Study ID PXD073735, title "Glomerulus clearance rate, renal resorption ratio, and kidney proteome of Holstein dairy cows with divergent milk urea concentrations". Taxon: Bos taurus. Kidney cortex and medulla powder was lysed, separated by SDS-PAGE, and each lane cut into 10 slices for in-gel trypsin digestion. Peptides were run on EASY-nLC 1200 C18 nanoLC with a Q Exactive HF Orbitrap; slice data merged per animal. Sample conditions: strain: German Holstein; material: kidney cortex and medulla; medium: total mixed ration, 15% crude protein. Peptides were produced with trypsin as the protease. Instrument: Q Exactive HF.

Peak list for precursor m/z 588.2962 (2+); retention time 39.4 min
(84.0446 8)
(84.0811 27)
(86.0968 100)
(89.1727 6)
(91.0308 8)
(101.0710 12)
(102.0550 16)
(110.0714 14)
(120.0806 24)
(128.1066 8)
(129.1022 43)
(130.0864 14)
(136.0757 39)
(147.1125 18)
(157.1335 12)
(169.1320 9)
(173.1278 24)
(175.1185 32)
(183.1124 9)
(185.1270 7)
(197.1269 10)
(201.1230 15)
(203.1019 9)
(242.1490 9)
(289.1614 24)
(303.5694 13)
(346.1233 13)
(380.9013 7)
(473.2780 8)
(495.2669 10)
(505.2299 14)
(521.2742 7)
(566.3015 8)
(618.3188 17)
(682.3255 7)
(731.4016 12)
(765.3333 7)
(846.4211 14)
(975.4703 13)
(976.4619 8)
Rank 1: VTEDLLTDNR
Assignment confidence: near certain, 99%
Close rivals: -
Mods: none
Elemental formula: C48H82N14O20
Intensity explained: 48%
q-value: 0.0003
Species: Bos taurus
Measured neutral mass: 1174.578 Da
Residues whose order the peaks leave open: V1-T2, T7-D8
What each peak is:
175.1185  y1
289.1614  y2
505.2299  y4
618.3188  y5
731.4016  y6
846.4211  y7
975.4703  y8
201.1230  b2
183.1124  b2-H2O
173.1278  a2
346.1233  internal TED
84.0446  imm E-H2O
86.0968  imm L/I
102.0550  imm E